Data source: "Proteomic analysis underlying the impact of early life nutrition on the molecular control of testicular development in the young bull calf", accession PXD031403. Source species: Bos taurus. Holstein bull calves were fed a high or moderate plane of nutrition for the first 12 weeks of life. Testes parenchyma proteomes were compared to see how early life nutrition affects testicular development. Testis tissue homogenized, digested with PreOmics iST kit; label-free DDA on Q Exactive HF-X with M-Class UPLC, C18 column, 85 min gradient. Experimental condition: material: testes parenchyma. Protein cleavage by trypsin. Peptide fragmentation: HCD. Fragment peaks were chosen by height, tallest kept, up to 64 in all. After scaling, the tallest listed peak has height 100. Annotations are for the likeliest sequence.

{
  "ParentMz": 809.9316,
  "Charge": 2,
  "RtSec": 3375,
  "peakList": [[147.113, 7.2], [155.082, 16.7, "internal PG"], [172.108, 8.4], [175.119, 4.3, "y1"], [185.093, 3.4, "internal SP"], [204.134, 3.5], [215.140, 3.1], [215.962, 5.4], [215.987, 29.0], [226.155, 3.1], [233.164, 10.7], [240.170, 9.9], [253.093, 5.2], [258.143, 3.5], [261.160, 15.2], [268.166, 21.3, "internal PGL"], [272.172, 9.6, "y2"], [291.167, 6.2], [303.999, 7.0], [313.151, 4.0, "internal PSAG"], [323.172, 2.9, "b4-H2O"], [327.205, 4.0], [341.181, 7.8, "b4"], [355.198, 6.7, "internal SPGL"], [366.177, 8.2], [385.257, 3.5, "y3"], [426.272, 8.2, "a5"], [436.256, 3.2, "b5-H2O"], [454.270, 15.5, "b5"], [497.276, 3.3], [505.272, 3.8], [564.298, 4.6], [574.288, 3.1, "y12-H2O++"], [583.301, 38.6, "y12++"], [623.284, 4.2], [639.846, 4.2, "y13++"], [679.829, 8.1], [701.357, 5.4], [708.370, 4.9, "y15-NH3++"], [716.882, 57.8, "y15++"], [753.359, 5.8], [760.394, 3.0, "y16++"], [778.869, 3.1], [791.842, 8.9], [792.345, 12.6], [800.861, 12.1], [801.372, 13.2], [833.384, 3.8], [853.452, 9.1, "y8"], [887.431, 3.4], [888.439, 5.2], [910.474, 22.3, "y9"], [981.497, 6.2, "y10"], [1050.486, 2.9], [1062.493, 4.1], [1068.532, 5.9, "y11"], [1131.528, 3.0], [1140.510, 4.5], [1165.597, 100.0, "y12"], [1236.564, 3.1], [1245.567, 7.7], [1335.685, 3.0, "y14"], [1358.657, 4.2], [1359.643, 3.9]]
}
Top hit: VSPGLPSAGPENGALPR, probability 99%
Formula: C70H115N21O23; Error: +0.7 ppm; Bond coverage: 12 of 16; Protein: LIM domain-containing protein 1 (LIMD1, G5E5X0); Residues: 270-286; Order taken from the database: P10-A14
Probably mixed in: IFINNEWHSSVSGK (2+, m/z 809.41): y1 147.113, y2 204.134, b2 261.160, y3 291.167, y6 564.298, y7 701.357, y8 887.431